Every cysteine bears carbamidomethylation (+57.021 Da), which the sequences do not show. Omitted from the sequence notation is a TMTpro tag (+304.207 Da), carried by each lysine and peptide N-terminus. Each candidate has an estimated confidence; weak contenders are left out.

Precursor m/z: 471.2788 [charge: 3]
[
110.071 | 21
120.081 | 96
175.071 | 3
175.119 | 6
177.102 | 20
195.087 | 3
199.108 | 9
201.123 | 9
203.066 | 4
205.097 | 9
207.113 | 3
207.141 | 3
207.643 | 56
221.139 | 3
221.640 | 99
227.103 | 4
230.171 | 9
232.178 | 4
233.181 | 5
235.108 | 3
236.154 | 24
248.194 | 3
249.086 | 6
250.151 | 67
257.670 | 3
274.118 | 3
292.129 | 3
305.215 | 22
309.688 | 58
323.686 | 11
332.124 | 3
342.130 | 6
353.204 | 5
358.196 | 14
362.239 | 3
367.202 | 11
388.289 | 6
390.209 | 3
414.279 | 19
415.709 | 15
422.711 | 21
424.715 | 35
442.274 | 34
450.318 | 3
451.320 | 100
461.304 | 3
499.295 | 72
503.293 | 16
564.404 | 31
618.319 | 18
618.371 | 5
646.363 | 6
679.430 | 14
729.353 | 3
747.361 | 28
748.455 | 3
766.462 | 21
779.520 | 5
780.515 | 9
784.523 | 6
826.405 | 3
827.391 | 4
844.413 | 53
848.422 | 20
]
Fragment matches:
- y1+, 451.320
- b1++, 221.640
- imm. F, 120.081
- b2+, 499.295
- b2++, 250.151
- b5++, 424.715
- b1+, 442.274
- y2+, 564.404
- intact tag, 305.215
- y4+, 766.462
- imm. H, 110.071
- b5+, 848.422
- GF-CO internal, 177.102
- a1+, 414.279
- b5-H2O++, 415.709
- y3+, 679.430
- b4-H2O++, 358.196
- b4++, 367.202
- b3++, 323.686
- GF internal, 205.097
- b3+, 646.363
- a3+, 618.371
- SD internal, 203.066
- y4-H2O+, 748.455
- GFS-H2O internal, 274.118
- FS internal, 235.108
- FS-CO internal, 207.113
- SD-CO internal, 175.071
- GFS internal, 292.129
Sequence: HGFSDIK
Posterior probability: 99%
Elemental formula: C52[13C]14H104N12[15N]4O17
Theoretical neutral mass: 1410.8116 Da
Precursor error: +2.1 ppm
Share of listed intensity explained: 65%
Backbone bonds with an ion: 6 of 6
Protein: Integrator complex subunit 9 (INTS9, Q9NV88)
Protein positions: 601-607
Protein's organism: Homo sapiens
Precursor neutral mass: 1410.815 Da

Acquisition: The sample is from Homo sapiens. Digest: trypsin. The fragments were produced by HCD.